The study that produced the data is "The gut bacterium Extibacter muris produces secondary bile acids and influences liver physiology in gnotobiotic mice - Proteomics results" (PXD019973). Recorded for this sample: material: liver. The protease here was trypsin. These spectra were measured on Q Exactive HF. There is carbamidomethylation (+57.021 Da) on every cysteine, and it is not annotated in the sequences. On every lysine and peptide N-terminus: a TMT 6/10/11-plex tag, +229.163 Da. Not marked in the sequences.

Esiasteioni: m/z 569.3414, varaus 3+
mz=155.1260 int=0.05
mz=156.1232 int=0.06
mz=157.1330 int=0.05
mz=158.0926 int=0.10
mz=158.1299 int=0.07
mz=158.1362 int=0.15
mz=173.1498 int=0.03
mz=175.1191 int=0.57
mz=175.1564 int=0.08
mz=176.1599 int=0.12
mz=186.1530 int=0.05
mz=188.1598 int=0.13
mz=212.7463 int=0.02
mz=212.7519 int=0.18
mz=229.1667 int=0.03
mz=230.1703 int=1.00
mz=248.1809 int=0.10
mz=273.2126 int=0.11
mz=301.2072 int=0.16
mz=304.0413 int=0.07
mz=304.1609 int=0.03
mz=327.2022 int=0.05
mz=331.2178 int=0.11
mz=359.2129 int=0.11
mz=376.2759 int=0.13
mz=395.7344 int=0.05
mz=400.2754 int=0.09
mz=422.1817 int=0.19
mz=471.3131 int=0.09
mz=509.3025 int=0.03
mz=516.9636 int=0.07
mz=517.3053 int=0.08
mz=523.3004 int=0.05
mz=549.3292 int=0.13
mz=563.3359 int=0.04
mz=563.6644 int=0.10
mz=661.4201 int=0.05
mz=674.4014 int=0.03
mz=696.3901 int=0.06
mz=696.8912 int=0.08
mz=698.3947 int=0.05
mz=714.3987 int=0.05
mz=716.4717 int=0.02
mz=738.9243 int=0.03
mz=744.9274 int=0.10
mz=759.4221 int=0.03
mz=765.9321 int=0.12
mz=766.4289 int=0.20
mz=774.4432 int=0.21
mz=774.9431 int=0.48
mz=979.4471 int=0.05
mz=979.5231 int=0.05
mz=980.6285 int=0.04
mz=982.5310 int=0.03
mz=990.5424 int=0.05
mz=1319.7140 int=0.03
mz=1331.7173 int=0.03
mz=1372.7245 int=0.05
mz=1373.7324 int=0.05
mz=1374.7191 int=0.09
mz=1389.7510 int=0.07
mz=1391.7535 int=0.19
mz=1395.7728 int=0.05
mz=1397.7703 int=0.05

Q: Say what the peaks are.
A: 175.1191 (y1+ +R); 304.1609 (y2+ +E); 661.4201 (y3+ +K); 395.7344 (y4++ +E); 990.5424 (y6+ +AE); 674.4014 (y7++ +K); 359.2129 (b1+ +E); 716.4717 (b2+ +K); 523.3004 (b5++ +AEE); 158.0926 (y1-NH3+); 563.3359 (prec-H2O+++); 563.6644 (prec-NH3+++); 230.1703 (whole tag)

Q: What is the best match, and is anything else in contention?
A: EKAEEKER (prob. 99%)

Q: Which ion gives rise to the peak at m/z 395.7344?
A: That peak, m/z 395.7344, is y4++: the last 4 residues (EKER), charge 2+.